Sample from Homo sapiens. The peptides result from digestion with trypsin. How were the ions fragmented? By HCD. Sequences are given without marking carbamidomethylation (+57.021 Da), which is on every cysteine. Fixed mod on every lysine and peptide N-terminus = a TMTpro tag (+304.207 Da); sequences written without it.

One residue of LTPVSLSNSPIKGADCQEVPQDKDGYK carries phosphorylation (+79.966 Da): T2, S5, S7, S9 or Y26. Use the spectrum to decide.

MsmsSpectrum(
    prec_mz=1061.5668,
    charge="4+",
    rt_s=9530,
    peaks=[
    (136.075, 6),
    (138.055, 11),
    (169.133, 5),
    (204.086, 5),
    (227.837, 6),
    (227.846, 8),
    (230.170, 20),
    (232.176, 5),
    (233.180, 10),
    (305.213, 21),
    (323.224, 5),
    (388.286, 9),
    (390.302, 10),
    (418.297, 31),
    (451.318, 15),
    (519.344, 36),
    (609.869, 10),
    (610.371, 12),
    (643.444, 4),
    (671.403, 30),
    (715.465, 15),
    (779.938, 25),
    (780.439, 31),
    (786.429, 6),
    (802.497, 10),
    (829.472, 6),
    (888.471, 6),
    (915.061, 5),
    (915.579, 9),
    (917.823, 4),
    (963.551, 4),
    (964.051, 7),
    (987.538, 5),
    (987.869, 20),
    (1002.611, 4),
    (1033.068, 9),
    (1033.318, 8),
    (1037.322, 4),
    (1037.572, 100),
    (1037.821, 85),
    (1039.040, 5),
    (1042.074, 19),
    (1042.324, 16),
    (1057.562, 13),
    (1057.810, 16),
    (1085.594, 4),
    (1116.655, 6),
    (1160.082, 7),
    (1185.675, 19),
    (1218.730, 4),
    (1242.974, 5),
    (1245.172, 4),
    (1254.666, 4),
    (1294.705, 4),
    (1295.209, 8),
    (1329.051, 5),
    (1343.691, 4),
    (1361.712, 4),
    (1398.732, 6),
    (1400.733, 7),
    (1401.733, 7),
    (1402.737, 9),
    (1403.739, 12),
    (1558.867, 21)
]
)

LTPVSLSNS(ph)PIKGADCQEVPQDKDGYK, modified at S9. The ion evidence from b7 at 1002.611 and b8 at 1116.655 matches a modified S9 and not a modification on S7. The modification must be on S9, not on S5, to fit b5 at 802.497, b6 at 915.579 and b8 at 1116.655. b2 at 519.344, b4 at 715.465 and b5 at 802.497 can be explained by S9 but not by T2.

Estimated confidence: near certain, 99%
Peak assignments: immonium Y (136.075) | tag ion (305.213) | a1 (390.302) | b1 (418.297) | y1 (451.318) | b2 (519.344) | y5²⁺ (609.869) | y5²⁺+i (610.371) | internal PIK (643.444) | y3 (671.403) | b4 (715.465) | y8²⁺ (779.938) | y8²⁺+i (780.439) | y4 (786.429) | b5 (802.497) | y9²⁺ (829.472) | internal PQDKD (888.471) | b6 (915.579) | b12²⁺ (963.551) | b12²⁺+i (964.051) | y18³⁺ (987.538) | b7 (1002.611) | b8 (1116.655) | b9-H3PO4 (1185.675) | y5 (1218.730) | y8 (1558.867)